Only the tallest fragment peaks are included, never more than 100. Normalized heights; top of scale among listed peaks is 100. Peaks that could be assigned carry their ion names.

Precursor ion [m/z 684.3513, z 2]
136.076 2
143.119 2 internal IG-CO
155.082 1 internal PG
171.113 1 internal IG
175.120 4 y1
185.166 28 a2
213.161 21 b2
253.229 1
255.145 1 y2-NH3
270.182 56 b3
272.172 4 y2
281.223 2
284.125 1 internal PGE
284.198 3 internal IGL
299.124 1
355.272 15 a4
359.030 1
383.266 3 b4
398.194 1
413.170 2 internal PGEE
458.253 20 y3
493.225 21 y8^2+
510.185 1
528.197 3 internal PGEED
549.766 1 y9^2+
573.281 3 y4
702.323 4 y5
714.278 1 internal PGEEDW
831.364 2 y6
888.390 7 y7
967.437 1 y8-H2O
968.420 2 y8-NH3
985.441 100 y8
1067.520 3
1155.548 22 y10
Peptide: VIGLPGEEDWPR 99%
Elemental formula: C62H94N16O19
Precursor mass error: -0.0 ppm
Share of listed intensity explained: 96%
Protein match: Cyclin-dependent kinase 6 (CDK6, Q00534)
Location: 234-245
Taxon: Homo sapiens
Neutral mass: 1366.688 Da

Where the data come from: Sample origin: Homo sapiens. Note that fragmentation was by HCD.